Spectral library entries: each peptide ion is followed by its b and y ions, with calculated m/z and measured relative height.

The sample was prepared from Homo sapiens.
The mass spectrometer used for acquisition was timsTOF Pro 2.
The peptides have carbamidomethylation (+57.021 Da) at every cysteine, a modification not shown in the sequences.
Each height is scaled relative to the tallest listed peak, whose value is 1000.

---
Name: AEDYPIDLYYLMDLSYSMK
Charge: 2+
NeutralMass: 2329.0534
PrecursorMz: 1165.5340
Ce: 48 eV
msms:
  - [528.249, 463, "y4"]
  - [576.230, 896, "b5"]
  - [974.432, 164, "y8"]
  - [1080.488, 1000, "b9"]
  - [1250.580, 716, "y10"]

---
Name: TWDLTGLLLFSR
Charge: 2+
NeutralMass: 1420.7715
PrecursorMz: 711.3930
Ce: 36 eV
msms:
  - [262.151, 127, "y2"]
  - [288.134, 313, "b2"]
  - [403.161, 1000, "b3"]
  - [409.219, 73, "y3"]
  - [516.245, 137, "b4"]
  - [522.303, 187, "y4"]
  - [617.293, 77, "b5"]
  - [635.388, 283, "y5"]
  - [674.314, 187, "b6"]
  - [748.472, 197, "y6"]
  - [787.398, 87, "b7"]
  - [805.493, 423, "y7"]
  - [906.541, 517, "y8"]
  - [1019.625, 123, "y9"]
  - [1134.652, 367, "y10"]

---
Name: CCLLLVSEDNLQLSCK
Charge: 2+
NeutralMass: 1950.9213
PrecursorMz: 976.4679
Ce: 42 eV
msms:
  - [307.143, 1000, "y2"]
  - [321.069, 741, "b2"]
  - [434.153, 379, "b3"]
  - [507.260, 190, "y4"]
  - [547.237, 483, "b4"]
  - [635.318, 224, "y5"]
  - [660.321, 586, "b5"]
  - [759.389, 517, "b6"]
  - [862.445, 431, "y7"]
  - [977.472, 724, "y8"]
  - [1090.491, 466, "b9"]
  - [1106.515, 414, "y9"]
  - [1193.547, 207, "y10"]
  - [1292.615, 414, "y11"]
  - [1405.699, 207, "y12"]
  - [1518.783, 172, "y13"]
  - [1645.792, 172, "b14"]

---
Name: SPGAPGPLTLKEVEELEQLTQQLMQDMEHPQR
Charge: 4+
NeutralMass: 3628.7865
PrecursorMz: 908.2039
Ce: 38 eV
msms:
  - [185.092, 646, "b2"]
  - [242.114, 534, "b3"]
  - [269.148, 782, "y4²⁺"]
  - [313.151, 451, "b4"]
  - [400.230, 263, "y3"]
  - [410.203, 511, "b5"]
  - [456.703, 519, "y7²⁺"]
  - [467.225, 1000, "b6"]
  - [537.289, 684, "y4"]
  - [574.819, 489, "b12²⁺"]
  - [586.253, 188, "y9²⁺"]
  - [624.353, 323, "b13²⁺"]
  - [642.795, 75, "y10²⁺"]
  - [666.332, 241, "y5"]
  - [677.362, 406, "b8"]
  - [706.824, 263, "y11²⁺"]
  - [753.396, 278, "b15²⁺"]
  - [770.853, 609, "y12²⁺"]
  - [778.409, 346, "b9"]
  - [797.372, 75, "y6"]
  - [809.938, 75, "b16²⁺"]
  - [821.377, 331, "y13²⁺"]
  - [874.459, 211, "b17²⁺"]
  - [877.919, 406, "y14²⁺"]
  - [891.493, 564, "b10"]
  - [912.399, 218, "y7"]
  - [938.489, 519, "b18²⁺"]
  - [941.949, 353, "y15²⁺"]
  - [995.031, 428, "b19²⁺"]
  - [1006.470, 180, "y16²⁺"]
  - [1019.588, 226, "b11"]
  - [1040.458, 98, "y8"]
  - [1045.554, 338, "b20²⁺"]
  - [1063.012, 301, "y17²⁺"]
  - [1109.584, 75, "b21²⁺"]
  - [1127.533, 308, "y18²⁺"]
  - [1171.498, 90, "y9"]
  - [1192.054, 203, "y19²⁺"]
  - [1230.155, 165, "b23²⁺"]
  - [1241.589, 301, "y20²⁺"]
  - [1284.582, 83, "y10"]
  - [1306.110, 83, "y21²⁺"]
  - [1370.157, 90, "y22²⁺"]
  - [1376.742, 241, "b14"]
  - [1412.641, 188, "y11"]
  - [1417.218, 248, "b26²⁺"]
  - [1426.699, 263, "y23²⁺"]
  - [1477.223, 158, "y24²⁺"]
  - [1641.747, 105, "y13"]

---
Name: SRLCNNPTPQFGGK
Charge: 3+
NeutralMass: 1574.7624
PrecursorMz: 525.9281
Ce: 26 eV
msms:
  - [261.156, 322, "y3"]
  - [317.171, 496, "y6²⁺"]
  - [357.224, 620, "b3"]
  - [373.174, 306, "b6²⁺"]
  - [408.224, 562, "y4"]
  - [416.222, 504, "y8²⁺"]
  - [472.224, 83, "b8²⁺"]
  - [517.255, 421, "b4"]
  - [536.283, 231, "y5"]
  - [631.298, 421, "b5"]
  - [633.336, 1000, "y6"]
  - [745.341, 380, "b6"]
  - [831.436, 380, "y8"]
  - [943.441, 471, "b8"]

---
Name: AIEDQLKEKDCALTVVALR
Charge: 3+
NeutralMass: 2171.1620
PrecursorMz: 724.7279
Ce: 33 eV
msms:
  - [359.240, 912, "y3"]
  - [458.309, 1000, "y4"]
  - [557.377, 579, "y5"]
  - [559.305, 667, "y10²⁺"]
  - [658.425, 368, "y6"]
  - [687.874, 702, "y12²⁺"]
  - [751.922, 807, "y13²⁺"]
  - [771.509, 386, "y7"]
  - [927.478, 404, "b8"]
  - [994.528, 386, "y17²⁺"]
  - [1002.576, 526, "y9"]